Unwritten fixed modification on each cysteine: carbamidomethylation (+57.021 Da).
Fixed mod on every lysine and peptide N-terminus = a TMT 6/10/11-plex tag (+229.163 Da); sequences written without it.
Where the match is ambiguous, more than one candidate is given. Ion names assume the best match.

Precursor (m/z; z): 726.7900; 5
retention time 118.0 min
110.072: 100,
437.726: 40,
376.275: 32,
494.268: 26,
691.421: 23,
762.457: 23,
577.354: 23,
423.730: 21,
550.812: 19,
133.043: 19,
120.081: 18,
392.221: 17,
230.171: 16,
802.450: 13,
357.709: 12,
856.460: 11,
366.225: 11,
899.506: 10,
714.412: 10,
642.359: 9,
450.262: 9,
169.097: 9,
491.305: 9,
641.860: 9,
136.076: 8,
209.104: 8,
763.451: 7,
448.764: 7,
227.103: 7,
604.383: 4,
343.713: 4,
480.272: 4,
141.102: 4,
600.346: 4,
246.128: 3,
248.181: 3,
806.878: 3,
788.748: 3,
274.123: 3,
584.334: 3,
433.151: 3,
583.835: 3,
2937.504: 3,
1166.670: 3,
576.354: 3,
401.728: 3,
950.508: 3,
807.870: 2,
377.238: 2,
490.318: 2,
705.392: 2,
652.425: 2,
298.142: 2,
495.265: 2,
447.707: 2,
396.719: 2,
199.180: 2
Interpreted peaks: y1 +K = 376.275, y2 +D = 491.305, y3 +L = 604.383, y4 +S = 691.421, y5 +A = 762.457, y6 +H = 899.506, y6++ = 450.262, y9 +PAV = 1166.670, y9++ = 583.835, y14++ = 856.460, b1 +F = 377.238, b2 +L = 490.318, b3 +S = 577.354, b4 +H = 714.412, b4++ = 357.709, b5++ +C = 437.726, b6++ +L = 494.268, b7++ +L = 550.812, b8++ +V = 600.346, b9-H2O++ = 641.860, internal-PA-CO = 141.102, internal-PA = 169.097, internal-HA = 209.104, internal-CL-CO = 246.128, internal-CL = 274.123, internal-PAE = 298.142, imm H = 110.072, imm F = 120.081, imm C(cam) = 133.043, cleaved tag = 230.171, y9++ iso1 = 584.334, b9-H2O++ iso1 = 642.359
Likeliest peptide: FLSHCLLVTLACHHPAEFTPAVHASLDK
Estimated probability: 99%
Also possible: -
Modifications: only the fixed ones; Elemental formula: C159[13C]8H259N41[15N]2O43S2; Calculated mass: 3628.9052 Da; Precursor error: +2.3 ppm; Matched intensity: 77%; Bond coverage: 16 of 27; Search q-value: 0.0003

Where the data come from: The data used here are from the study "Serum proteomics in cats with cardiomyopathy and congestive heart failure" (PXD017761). The biological source of the sample is Felis catus. The digestion used trypsin. Acquisition instrument: Q Exactive.